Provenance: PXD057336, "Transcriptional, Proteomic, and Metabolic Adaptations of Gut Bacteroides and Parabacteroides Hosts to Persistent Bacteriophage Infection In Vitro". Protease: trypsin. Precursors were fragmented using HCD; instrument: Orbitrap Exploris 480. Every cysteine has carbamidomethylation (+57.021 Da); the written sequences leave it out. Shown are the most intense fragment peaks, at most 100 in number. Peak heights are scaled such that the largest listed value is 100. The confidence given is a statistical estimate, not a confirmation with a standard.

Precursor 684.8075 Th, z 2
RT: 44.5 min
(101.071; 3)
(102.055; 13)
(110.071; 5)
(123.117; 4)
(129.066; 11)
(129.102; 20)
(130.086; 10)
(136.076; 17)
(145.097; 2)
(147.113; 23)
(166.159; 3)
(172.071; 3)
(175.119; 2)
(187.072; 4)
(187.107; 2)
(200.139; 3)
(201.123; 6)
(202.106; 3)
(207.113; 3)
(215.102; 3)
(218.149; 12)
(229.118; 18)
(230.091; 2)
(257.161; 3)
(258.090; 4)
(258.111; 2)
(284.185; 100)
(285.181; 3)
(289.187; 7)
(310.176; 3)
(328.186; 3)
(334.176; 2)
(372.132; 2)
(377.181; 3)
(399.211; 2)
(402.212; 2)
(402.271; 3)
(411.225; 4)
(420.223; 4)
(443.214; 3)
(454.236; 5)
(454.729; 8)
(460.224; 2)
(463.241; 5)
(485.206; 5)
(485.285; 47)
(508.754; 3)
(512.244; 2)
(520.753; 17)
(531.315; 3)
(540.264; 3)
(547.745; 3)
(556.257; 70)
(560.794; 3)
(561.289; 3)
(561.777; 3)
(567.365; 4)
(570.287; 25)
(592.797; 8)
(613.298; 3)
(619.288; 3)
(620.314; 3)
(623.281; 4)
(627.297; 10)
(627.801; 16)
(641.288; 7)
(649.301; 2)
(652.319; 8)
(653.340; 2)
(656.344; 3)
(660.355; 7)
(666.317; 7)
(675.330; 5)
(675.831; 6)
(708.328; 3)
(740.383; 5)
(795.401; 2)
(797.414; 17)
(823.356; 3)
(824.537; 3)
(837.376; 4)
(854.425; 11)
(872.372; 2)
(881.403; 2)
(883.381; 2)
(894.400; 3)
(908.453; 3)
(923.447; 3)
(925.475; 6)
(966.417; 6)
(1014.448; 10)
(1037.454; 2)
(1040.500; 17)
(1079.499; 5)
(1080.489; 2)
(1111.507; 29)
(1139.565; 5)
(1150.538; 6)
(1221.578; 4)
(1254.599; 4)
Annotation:
147.113	y1
310.176	y2
411.225	y3
540.264	y4
627.297	y5
740.383	y6
854.425	y7
1014.448	y8
1111.507	y9
556.257	y9^2+
129.066	b2
258.111	b3
129.102	y1-18
130.086	y1-17
547.745	y9-17^2+
101.071	a2
372.132	int PCN
102.055	E immonium
136.076	Y immonium
Sequences that fit:
1. AGEPCNLSETYK (secure, 99%)
Modifications: only the fixed ones
Elemental formula: C57H89N15O22S
Precursor mass error: -1.7 ppm
Cleavages seen: 10 of 11
Residues the ladder does not order: A1-G2